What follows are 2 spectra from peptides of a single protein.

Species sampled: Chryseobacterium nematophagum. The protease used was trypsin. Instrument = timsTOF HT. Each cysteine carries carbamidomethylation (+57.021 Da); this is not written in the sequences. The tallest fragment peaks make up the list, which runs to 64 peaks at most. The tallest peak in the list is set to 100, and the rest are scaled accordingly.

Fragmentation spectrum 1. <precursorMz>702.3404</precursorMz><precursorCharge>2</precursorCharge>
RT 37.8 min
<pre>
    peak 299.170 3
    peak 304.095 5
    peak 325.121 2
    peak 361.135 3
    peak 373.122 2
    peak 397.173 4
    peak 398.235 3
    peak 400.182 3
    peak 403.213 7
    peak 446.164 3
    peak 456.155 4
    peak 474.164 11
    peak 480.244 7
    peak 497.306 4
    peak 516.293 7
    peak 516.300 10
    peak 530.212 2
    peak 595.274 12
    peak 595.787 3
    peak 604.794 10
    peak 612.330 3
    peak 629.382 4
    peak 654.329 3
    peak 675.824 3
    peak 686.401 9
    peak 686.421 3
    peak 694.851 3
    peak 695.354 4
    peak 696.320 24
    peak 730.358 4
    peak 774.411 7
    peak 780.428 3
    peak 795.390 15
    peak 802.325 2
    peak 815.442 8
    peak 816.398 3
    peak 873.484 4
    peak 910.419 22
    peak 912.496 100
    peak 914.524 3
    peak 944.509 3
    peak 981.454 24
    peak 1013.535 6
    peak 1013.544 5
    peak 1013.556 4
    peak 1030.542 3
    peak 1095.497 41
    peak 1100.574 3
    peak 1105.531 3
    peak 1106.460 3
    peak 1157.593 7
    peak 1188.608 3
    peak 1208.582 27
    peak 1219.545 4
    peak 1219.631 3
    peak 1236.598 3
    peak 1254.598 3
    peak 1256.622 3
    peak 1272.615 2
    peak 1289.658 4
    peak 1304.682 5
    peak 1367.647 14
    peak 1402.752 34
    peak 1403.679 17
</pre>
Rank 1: MDGSTPEGIIMPR - 99%
What each peak is: b3 = 304.095 | int. DGST = 361.135 | b4-H2O = 373.122 | y3 = 403.213 | b5-H2O = 474.164 | y4 = 516.293 | y5 = 629.382 | y6 = 686.401 | y7 = 815.442 | y8 = 912.496 | y9 = 1013.544 | y10 = 1100.574 | y11 = 1157.593 | y12-H2O = 1254.598 | y12 = 1272.615

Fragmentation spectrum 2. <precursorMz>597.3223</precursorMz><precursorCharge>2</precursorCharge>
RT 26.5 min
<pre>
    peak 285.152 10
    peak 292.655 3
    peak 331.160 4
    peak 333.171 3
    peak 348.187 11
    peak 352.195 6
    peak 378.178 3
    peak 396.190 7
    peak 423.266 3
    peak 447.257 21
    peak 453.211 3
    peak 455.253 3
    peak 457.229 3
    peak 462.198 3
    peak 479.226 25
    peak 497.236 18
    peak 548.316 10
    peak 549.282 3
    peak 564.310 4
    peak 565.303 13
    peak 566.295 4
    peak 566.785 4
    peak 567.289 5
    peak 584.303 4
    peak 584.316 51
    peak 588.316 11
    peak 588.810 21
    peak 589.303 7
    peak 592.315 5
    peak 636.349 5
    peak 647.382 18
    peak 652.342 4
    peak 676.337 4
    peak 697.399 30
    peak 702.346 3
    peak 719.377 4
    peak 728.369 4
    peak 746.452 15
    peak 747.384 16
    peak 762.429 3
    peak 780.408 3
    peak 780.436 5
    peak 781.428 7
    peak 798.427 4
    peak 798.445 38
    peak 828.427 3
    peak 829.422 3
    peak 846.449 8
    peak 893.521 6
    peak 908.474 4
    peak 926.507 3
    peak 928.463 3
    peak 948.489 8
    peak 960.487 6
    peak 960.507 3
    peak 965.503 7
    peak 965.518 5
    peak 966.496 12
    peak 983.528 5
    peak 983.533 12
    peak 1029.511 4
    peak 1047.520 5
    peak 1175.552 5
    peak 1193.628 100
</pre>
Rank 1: [-17.0265]-QVGQTIHVNSK - 99%
What each peak is: y3-NH3 = 331.160 | y3 = 348.187 | b4-H2O = 378.178 | b4 = 396.190 | y4 = 447.257 | b5-H2O = 479.226 | b5 = 497.236 | y5-NH3 = 567.289 | y5 = 584.316 | precursor-H2O++ = 588.316 | precursor-NH3++ = 588.810 | b6-H2O = 592.315 | y6 = 697.399 | b7 = 747.384 | y7-H2O = 780.436 | y7-NH3 = 781.428 | y7 = 798.445 | b8-H2O = 828.427 | b8-NH3 = 829.422 | b8 = 846.449 | y8 = 926.507 | b9 = 960.487 | y9-H2O = 965.518 | y9-NH3 = 966.496 | y9 = 983.528 | b10-H2O = 1029.511 | b10 = 1047.520 | precursor = 1193.628

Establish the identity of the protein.
Uncharacterized protein (D1632_12220, A0A3M7L6N7).

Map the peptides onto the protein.
MDGSTPEGIIMPR (38-50), QVGQTIHVNSK (85-95).

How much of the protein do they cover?
24 out of 621 residues (4%).